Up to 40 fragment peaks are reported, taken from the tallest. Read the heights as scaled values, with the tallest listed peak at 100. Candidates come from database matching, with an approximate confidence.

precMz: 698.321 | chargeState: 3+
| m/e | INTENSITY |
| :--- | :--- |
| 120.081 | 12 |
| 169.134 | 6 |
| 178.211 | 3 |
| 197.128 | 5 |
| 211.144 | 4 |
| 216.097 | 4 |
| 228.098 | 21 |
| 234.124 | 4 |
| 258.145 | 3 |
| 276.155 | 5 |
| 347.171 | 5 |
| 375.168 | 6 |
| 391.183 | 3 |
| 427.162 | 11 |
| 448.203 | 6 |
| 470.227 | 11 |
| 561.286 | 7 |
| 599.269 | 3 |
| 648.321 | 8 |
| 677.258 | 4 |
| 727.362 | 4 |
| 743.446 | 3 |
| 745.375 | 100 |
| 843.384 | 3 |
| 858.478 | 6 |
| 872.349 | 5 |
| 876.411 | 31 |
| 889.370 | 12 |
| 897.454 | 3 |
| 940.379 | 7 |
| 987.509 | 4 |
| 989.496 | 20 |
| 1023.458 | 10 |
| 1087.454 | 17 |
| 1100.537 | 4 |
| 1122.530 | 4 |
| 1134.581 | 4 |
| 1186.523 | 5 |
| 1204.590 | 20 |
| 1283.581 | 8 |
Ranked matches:
* [Acetyl]-ANFGDENVSQLMPSLGDEK, high
Modified residues: acetylation on the N-terminus
Molecular formula: C88H137N23O34S
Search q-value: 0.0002
Protein match: V-type proton ATPase subunit H isoform X1 (LOC113492751, A0A7E5VD25)
Residues: 2-20
Precursor neutral mass: 2091.941 Da
Matched peaks: imm F at 120.08, SQ internal at 216.10, b2 at 228.10, y2-H2O at 258.15, y2 at 276.16, a3 at 347.17, b3 at 375.17, y3 at 391.18, y4 at 448.20, PSLGD internal at 470.23, y5 at 561.29, PSLGDE internal at 599.27, y6 at 648.32, y7-H2O at 727.36, y7 at 745.38, b8-NH3 at 872.35, y8 at 876.41, b8 at 889.37, y9 at 989.50, y10-NH3 at 1100.54, y11 at 1204.59

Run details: The study's record names Spodoptera frugiperda and Trichoplusia ni. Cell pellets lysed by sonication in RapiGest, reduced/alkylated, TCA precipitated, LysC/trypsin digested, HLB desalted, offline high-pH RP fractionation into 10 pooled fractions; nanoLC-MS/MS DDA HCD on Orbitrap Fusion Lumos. Cleaved with trypsin. Note that fragments of known charge are reported as if singly charged.